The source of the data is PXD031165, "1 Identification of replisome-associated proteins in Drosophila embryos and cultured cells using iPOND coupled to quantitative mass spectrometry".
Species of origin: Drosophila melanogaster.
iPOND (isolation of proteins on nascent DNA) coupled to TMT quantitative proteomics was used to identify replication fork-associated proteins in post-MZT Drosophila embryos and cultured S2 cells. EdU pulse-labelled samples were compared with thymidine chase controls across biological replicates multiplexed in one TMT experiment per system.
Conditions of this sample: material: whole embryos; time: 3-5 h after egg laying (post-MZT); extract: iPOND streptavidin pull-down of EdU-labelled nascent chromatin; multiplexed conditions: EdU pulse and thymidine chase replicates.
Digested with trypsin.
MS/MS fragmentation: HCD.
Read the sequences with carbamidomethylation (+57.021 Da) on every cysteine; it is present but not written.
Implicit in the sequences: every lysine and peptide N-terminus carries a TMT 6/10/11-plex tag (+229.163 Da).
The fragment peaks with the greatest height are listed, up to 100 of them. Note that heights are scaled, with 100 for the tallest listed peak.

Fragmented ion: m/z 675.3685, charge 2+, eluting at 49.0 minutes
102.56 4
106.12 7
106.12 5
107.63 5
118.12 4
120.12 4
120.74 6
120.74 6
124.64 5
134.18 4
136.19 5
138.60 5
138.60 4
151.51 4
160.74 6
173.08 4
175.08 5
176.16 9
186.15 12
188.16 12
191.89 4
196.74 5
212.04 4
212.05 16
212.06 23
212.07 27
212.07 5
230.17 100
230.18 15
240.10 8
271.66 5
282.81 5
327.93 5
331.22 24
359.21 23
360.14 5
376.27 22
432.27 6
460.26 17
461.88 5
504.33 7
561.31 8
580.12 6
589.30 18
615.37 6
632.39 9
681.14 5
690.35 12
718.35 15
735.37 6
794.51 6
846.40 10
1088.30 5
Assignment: ETEEQQK, probability 0.99
Modified residues: only the fixed ones
Monoisotopic mass: 1348.7240 Da
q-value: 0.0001
Protein match: LD31448p (Dmel\CG8149, Q9VHC8)
Location: 229-235
Organism: Drosophila melanogaster
Precursor neutral mass: 1348.722 Da
Stretches of unproven order: none
Peak assignments: 376.27 [y1] | 504.33 [y2] | 632.39 [y3] | 359.21 [b1] | 460.26 [b2] | 589.30 [b3] | 718.35 [b4] | 846.40 [b5] | 615.37 [y3-NH3] | 331.22 [a1] | 432.27 [a2] | 561.31 [a3] | 690.35 [a4] | 360.14 [internal-TEE] | 230.17 [tag ion]